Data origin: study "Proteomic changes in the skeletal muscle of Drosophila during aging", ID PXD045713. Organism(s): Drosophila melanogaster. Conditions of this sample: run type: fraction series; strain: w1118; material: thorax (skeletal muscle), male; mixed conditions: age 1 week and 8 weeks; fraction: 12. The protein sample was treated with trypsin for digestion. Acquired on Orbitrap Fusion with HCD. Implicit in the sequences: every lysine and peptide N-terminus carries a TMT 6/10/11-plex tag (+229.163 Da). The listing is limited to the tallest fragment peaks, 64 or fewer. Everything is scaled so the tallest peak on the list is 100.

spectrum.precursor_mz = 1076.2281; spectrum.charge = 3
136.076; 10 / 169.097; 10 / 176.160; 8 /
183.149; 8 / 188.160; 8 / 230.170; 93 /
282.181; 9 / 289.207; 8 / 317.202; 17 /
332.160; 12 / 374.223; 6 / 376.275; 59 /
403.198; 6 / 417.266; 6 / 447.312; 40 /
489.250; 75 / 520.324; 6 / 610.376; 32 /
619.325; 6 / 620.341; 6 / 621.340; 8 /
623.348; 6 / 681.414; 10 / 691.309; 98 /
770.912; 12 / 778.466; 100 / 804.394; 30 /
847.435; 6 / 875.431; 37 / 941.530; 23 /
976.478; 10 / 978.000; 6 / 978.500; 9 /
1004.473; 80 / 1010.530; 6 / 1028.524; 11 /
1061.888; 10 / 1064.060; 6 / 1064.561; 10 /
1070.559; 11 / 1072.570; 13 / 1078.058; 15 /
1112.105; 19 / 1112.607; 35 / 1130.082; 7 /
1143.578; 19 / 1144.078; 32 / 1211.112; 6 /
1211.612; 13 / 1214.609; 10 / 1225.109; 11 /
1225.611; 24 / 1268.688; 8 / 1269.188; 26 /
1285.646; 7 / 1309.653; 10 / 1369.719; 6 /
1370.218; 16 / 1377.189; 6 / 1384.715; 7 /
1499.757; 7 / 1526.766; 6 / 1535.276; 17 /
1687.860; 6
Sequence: SGDSDLAEPIAVRPTSETVMYPAYAK
How sure: 99%
Mods: only the fixed ones; Molecular formula: C137[13C]8H230N32[15N]2O46S; Calculated mass: 3225.6633 Da; Mass error: -0.3 ppm; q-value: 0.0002; Precursor neutral mass: 3225.662 Da
Ion assignments:
m/z 778.47: y5
m/z 691.31: b5
m/z 230.17: tag ion
m/z 1004.47: b8
m/z 489.25: b3
m/z 376.28: y1
m/z 447.31: y2
m/z 875.43: b7
m/z 1112.61: y18²⁺ 13C
m/z 610.38: y3
m/z 1144.08: b20²⁺ 13C
m/z 804.39: b6
m/z 1225.61: b21²⁺ 13C
m/z 941.53: y6
m/z 1143.58: b20²⁺
m/z 1112.11: y18²⁺
m/z 317.20: b1
m/z 1370.22: y23²⁺ 13C
m/z 1078.06: b19²⁺
m/z 1072.57: y7
m/z 332.16: internal YPA
m/z 770.91: b13²⁺
m/z 1070.56: precursor-NH3³⁺
m/z 1028.52: b18²⁺
m/z 1225.11: b21²⁺
m/z 169.10: internal PA
m/z 976.48: a8
m/z 681.41: y4
m/z 136.08: Y immonium
m/z 1214.61: b10
m/z 282.18: internal PIA
m/z 978.50: b17²⁺ 13C
m/z 289.21: a1
m/z 1268.69: y21²⁺
m/z 1285.65: b11
m/z 1384.72: b12
m/z 374.22: b2
m/z 847.44: a7
m/z 978.00: b17²⁺
m/z 1369.72: y23²⁺
m/z 403.20: internal PAYA